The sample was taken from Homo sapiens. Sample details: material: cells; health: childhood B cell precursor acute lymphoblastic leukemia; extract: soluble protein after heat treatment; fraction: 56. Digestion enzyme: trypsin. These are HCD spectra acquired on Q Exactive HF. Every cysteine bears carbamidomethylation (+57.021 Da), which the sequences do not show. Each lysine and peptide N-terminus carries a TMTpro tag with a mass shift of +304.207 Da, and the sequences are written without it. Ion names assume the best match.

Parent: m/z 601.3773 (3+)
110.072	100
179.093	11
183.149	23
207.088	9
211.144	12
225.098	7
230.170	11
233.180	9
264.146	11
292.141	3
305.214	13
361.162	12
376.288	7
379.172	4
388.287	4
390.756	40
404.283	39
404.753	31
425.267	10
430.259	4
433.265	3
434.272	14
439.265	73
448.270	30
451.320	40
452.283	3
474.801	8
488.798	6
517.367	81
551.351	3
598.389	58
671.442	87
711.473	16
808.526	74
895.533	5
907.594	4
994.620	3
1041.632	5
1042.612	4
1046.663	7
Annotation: 451.320 is y1 | 598.389 is y2 | 711.473 is y3 | 808.526 is y4 | 907.594 is y5 | 404.283 is b1 | 517.367 is b2 | 671.442 is b4 | 404.753 is b5++ | 895.533 is b6 | 448.270 is b6++ | 439.265 is b6-H2O++ | 488.798 is b7-H2O++ | 376.288 is a1 | 183.149 is LP-CO internal | 207.088 is HS-H2O internal | 211.144 is LP internal | 225.098 is HS internal | 292.141 is PGH internal | 379.172 is PGHS internal | 110.072 is immonium H | 305.214 is cleaved tag
Putative peptide: VLPGHSVPLFK - confident, 99%
Modified residues: only the fixed ones
Calculated monoisotopic mass: 1801.1111 Da
Precursor error: -0.6 ppm
Intensity explained: 82%
Bond coverage: 9 of 10
Protein: DNA topoisomerase 2-binding protein 1 (TOPBP1, Q92547)
Protein positions: 1422-1432
Organism: Homo sapiens